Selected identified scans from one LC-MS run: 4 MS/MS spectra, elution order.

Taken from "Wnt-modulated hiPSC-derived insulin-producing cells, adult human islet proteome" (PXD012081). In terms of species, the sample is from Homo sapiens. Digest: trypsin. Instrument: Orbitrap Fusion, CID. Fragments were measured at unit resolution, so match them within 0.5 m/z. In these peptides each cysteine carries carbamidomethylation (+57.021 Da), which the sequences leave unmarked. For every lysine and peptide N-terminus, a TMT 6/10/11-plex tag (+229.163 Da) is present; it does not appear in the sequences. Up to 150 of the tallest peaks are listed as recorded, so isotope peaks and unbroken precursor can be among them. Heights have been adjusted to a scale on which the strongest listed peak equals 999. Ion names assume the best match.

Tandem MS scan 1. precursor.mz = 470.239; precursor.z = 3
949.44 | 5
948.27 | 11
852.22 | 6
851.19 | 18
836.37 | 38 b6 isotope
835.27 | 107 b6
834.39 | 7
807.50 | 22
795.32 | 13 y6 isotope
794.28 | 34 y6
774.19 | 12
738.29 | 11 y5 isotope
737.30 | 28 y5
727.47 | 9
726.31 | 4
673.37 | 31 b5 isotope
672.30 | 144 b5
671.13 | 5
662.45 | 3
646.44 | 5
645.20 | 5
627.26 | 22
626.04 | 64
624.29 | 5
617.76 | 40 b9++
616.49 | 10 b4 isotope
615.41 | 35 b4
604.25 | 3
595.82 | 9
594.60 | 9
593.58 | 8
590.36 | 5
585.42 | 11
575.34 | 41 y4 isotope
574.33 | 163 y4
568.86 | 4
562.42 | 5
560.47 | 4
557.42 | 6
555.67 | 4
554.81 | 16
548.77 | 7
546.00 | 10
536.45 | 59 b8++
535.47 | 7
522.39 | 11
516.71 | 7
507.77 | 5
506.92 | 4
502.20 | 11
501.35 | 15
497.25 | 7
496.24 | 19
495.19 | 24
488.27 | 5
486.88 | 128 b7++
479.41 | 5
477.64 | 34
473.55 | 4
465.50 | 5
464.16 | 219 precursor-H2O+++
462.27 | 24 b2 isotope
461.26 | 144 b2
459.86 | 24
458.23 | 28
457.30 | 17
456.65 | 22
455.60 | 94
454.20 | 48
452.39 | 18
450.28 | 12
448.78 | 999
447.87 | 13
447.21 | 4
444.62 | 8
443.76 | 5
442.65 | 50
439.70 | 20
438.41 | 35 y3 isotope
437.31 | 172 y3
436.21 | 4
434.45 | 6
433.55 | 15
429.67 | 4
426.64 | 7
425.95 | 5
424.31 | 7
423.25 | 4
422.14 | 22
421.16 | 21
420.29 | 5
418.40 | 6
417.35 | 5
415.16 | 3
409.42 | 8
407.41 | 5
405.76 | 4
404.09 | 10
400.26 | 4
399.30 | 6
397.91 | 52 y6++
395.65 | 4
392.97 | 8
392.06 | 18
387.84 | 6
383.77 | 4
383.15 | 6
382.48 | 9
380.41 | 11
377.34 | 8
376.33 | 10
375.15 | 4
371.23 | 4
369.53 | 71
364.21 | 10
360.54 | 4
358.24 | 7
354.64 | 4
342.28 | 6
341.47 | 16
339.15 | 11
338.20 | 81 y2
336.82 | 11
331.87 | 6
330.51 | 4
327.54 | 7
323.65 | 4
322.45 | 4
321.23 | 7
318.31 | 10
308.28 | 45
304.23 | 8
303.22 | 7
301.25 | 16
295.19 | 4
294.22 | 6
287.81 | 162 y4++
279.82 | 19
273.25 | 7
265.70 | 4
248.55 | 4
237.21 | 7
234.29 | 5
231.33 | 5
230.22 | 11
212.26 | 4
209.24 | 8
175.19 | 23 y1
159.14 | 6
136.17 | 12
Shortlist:
  ACPGGYHVYR (99%)
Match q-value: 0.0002

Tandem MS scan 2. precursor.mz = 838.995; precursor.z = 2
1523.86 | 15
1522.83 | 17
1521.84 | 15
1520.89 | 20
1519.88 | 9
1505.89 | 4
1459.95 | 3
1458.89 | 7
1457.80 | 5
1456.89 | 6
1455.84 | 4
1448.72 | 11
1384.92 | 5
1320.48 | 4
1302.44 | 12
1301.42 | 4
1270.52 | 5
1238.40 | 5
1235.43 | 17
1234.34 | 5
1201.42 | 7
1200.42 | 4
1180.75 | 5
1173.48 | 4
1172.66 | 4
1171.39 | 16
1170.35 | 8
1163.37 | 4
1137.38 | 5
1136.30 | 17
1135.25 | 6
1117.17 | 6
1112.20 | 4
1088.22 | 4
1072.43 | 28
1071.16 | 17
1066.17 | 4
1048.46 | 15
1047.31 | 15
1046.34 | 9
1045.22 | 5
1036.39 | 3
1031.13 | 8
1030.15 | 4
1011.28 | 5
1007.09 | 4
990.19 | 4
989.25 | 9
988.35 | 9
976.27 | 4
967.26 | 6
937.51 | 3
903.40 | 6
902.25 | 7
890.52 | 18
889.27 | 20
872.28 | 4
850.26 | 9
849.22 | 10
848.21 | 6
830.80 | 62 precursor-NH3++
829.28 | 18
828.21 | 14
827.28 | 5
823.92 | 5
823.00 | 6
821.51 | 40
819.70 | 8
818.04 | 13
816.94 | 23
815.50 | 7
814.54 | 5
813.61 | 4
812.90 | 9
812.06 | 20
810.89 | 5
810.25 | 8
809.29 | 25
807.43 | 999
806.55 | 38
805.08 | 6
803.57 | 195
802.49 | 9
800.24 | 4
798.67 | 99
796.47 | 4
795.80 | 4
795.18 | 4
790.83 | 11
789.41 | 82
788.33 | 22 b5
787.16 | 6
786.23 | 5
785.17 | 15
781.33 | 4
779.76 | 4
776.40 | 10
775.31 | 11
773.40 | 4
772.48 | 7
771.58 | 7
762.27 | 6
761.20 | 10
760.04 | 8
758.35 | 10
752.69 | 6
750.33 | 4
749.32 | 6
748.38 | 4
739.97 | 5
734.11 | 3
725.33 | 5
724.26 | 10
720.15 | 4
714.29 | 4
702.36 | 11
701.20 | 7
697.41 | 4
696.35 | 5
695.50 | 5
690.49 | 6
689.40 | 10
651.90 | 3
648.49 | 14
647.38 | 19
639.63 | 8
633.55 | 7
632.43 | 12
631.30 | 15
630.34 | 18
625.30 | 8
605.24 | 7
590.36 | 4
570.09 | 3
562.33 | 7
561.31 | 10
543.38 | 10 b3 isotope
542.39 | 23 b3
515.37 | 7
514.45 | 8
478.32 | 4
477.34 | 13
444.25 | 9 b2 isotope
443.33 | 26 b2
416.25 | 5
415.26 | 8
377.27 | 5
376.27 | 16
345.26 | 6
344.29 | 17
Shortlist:
  NVVM[Oxidation]VNQGLTK (90%)
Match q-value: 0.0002

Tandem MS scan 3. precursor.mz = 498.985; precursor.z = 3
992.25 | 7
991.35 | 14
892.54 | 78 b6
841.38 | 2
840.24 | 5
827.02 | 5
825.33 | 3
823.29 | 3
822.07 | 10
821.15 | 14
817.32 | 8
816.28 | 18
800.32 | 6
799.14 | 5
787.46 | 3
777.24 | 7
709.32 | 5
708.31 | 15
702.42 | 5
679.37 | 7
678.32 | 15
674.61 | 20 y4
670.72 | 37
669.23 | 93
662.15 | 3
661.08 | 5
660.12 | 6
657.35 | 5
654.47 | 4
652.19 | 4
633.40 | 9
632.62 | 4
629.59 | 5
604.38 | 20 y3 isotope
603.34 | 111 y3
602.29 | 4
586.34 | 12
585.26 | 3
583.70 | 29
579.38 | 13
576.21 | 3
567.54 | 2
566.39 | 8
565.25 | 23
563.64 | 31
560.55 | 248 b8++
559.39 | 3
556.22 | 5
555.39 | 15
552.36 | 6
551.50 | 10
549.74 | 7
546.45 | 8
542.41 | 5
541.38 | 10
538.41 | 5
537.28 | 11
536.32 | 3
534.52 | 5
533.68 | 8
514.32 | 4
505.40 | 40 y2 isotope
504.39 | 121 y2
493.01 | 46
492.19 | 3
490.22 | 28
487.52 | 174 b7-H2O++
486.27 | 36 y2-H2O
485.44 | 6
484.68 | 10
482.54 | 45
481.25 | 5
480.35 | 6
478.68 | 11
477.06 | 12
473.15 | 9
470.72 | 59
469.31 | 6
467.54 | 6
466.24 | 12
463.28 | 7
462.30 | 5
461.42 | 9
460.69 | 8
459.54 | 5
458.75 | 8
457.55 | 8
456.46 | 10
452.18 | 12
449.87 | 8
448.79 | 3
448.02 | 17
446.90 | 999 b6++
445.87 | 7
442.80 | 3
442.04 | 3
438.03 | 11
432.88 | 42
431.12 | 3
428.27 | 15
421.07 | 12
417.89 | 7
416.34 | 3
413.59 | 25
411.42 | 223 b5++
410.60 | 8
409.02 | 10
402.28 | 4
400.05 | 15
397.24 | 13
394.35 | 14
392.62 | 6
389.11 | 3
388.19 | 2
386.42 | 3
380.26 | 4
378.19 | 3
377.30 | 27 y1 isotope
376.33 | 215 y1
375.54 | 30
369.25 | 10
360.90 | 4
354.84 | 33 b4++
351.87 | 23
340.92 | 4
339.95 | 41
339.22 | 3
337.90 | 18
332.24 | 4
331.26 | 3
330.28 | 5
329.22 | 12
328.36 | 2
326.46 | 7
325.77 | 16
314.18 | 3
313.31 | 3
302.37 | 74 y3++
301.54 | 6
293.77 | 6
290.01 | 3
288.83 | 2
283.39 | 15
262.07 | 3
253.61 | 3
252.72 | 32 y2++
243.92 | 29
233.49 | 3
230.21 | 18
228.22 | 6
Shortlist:
  HIVELAVQK (99%)
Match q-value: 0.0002

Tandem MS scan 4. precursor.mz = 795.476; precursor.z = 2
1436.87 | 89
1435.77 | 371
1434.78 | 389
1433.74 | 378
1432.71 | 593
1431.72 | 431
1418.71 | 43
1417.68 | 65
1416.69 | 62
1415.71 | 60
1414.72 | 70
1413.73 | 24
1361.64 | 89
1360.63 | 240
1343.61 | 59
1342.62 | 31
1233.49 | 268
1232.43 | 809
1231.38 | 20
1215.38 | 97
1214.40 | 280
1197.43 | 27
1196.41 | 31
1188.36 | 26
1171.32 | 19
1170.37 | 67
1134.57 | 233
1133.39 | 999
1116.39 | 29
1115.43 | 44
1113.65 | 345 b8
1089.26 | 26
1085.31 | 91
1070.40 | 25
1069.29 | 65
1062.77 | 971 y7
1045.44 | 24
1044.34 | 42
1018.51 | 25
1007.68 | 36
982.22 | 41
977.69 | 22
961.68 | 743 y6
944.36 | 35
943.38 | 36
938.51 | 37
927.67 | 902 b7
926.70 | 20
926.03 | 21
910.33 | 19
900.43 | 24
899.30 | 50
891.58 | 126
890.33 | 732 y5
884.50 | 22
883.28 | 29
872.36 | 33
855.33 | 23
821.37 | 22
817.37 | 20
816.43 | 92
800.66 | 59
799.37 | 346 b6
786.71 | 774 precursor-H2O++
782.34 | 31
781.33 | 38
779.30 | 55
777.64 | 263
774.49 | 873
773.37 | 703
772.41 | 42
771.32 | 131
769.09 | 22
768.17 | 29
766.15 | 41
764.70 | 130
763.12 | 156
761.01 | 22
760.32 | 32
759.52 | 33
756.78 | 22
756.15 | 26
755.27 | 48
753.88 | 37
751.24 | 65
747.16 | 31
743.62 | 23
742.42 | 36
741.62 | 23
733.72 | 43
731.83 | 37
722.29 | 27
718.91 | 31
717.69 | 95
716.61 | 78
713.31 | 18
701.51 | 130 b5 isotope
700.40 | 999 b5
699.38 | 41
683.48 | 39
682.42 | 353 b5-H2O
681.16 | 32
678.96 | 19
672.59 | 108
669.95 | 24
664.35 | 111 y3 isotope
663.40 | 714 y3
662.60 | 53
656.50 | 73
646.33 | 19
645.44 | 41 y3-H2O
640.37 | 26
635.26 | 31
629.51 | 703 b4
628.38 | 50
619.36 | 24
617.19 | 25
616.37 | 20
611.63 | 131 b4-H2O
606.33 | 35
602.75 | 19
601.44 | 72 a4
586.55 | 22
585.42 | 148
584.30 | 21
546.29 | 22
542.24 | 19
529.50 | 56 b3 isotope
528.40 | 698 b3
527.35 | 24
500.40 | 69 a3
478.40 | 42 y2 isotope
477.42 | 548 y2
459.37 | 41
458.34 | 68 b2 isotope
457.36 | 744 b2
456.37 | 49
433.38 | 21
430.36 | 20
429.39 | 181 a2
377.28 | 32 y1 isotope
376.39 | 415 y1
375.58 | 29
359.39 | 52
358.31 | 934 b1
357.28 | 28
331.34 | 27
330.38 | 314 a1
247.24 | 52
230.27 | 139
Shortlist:
  QVATAVQWTK (99%)
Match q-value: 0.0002